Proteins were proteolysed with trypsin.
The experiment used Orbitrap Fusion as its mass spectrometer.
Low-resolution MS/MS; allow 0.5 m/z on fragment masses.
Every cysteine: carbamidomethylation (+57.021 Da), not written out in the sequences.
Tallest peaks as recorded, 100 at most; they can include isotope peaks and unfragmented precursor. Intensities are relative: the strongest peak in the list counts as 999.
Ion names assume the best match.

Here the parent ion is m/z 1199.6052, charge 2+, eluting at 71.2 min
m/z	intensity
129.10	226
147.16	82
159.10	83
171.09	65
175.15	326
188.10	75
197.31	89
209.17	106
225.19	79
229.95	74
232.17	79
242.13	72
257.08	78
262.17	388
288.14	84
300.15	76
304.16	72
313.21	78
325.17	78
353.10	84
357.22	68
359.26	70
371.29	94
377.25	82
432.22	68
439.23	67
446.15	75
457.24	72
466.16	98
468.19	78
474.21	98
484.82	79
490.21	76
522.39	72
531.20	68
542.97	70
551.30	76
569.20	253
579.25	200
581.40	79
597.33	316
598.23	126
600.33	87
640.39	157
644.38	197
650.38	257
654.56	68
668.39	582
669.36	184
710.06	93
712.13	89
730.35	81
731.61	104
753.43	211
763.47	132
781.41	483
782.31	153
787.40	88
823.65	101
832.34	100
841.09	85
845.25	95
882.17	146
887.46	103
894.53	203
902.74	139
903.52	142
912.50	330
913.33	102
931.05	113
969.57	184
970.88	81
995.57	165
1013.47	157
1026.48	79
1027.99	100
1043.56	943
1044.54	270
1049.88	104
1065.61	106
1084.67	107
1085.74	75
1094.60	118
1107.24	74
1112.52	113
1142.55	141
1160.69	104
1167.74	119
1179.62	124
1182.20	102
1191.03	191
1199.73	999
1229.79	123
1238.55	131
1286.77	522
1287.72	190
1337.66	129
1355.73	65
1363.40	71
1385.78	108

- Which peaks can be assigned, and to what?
  175.15 is y1 +R, 304.16 is y2 +E, 474.21 is y4 +GL, 644.38 is y6 +GL, 832.34 is y8 +TS, 1043.56 is y10 +PN, 1142.55 is y11 +V, 1229.79 is y12 +S, 1286.77 is y13 +G, 1385.78 is y14 +V, 597.33 is b6, 668.39 is b7 +A, 781.41 is b8 +L, 912.50 is b9 +M, 1013.47 is b10 +T, 1112.52 is b11 +V, 1355.73 is b14 +GSV, 457.24 is y4-NH3, 579.25 is b6-H2O, 650.38 is b7-H2O, 763.47 is b8-H2O, 894.53 is b9-H2O, 995.57 is b10-H2O, 1094.60 is b11-H2O, 1238.55 is b13-H2O, 1337.66 is b14-H2O, 288.14 is a3, 432.22 is a5, 569.20 is a6, 640.39 is a7, 753.43 is a8, 598.23 is b6 iso1, 669.36 is b7 iso1, 782.31 is b8 iso1, 913.33 is b9 iso1, 1044.54 is y10 iso1, 1287.72 is y13 iso1

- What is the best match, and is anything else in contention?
  TVDGSHALMTVGSVPNTSGLGLER (secure, 99%)